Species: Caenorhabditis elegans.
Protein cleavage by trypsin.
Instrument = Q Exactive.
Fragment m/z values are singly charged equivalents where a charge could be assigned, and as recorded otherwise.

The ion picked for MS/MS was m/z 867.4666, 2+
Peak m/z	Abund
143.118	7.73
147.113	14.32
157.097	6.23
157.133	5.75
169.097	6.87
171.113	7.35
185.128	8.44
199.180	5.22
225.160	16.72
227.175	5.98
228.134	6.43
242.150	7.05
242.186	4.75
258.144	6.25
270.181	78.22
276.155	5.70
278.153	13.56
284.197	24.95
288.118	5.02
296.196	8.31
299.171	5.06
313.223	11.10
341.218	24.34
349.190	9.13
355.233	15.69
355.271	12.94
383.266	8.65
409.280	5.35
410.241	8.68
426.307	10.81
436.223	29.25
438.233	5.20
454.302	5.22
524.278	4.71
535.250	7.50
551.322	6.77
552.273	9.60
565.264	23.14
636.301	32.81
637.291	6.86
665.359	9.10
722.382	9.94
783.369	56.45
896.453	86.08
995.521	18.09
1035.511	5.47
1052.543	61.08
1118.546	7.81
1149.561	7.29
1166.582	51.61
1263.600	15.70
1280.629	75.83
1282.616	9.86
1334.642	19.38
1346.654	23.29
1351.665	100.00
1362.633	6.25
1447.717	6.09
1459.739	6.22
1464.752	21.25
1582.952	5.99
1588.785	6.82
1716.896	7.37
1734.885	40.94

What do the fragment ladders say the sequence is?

The precursor at m/z 867.4666 with charge 2+ has a neutral mass of 1732.919 Da.

y ladder as read from the C-terminus, with water plus a proton (19.018) as the base:
y1 147.113: +128.095 = K
y2 278.153: +131.040 = M
y3 349.190: +71.037 = A
y4 436.223: +87.033 = S
y5 565.264: +129.041 = E
y6 636.301: +71.037 = A
y7 783.369: +147.068 = F
y8 896.453: +113.084 = L/I
y9 995.521: +99.068 = V
y10 1052.543: +57.022 = G
y11 1166.582: +114.039 = N
y12 1280.629: +114.047 = N
y13 1351.665: +71.036 = A
y14 1464.752: +113.087 = L/I
Last y -> MH+ (whole peptide): 269.17 = a gap that fits L/I + R (order open)

For the b series, read from the N-terminus and start from a proton (1.007):
b ion 157.097: +156.090 = a gap that fits R, or G + V (order open)
b ion 270.181: +113.084 = L/I
b ion 383.266: +113.085 = L/I
b ion 454.302: +71.036 = A

What the steps support is [156.090]LLANNGVLFAESAMK; they leave the rest open. Any L could be I.

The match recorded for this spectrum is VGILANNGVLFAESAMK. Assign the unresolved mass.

156.090: VG, 156.090 by calculation
Total: 1732.918 Da calculated, 1732.919 Da from the precursor.

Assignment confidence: 99%
Explained peaks:
143.118  int(GI-CO)
147.113  y1
157.097  b2
157.133  int(LA-CO)
171.113  int(GI)
185.128  int(LA)
199.180  int(IL-CO)
227.175  int(IL)
242.186  a3
270.181  b3
278.153  y2
284.197  int(GIL)
288.118  int(AES)
299.171  int(LAN)
349.190  y3
355.233  int(GILA)
355.271  a4
383.266  b4
426.307  a5
436.223  y4
454.302  b5
551.322  b6-NH3
565.264  y5
636.301  y6
665.359  b7-NH3
722.382  b8-NH3
783.369  y7
896.453  y8
995.521  y9
1035.511  y10-NH3
1052.543  y10
1149.561  y11-NH3
1166.582  y11
1263.600  y12-NH3
1280.629  y12
1334.642  y13-NH3
1351.665  y13
1447.717  y14-NH3
1464.752  y14